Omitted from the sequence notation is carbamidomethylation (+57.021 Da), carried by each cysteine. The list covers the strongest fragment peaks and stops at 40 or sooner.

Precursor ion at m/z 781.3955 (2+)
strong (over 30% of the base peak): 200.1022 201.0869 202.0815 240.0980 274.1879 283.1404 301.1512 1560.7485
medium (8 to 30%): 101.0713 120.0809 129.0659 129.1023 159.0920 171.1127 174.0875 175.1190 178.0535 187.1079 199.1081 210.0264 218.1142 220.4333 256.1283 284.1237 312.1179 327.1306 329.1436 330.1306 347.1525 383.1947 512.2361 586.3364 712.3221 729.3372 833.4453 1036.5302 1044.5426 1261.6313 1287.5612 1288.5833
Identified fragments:
  218.1142 y2 +QA
  347.1525 y3 +E
  729.3372 y7
  1261.6313 y12
  202.0815 b2 +NS
  301.1512 b3 +V
  833.4453 b8
  200.1022 y2-H2O
  201.0869 y2-NH3
  329.1436 y3-H2O
  330.1306 y3-NH3
  712.3221 y7-NH3
  283.1404 b3-H2O
  284.1237 b3-NH3
  174.0875 a2
  512.2361 internal PEGVE
  101.0713 Q immonium
  120.0809 F immonium
Best candidate: NSVSGFKLPEGVEQA
Certainty: highly likely
Precursor mass error: -1.2 ppm | Share of listed intensity explained: 45% | Bonds covered: 5 of 14 | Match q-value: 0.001 | Measured neutral mass: 1560.776 Da | Residues the ladder does not order: N1-S2, S4-L8, P9-V12, Q14-A15

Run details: The protease here was trypsin. Measured on Orbitrap Fusion. The software merged each recognised isotope cluster into one peak at charge 1.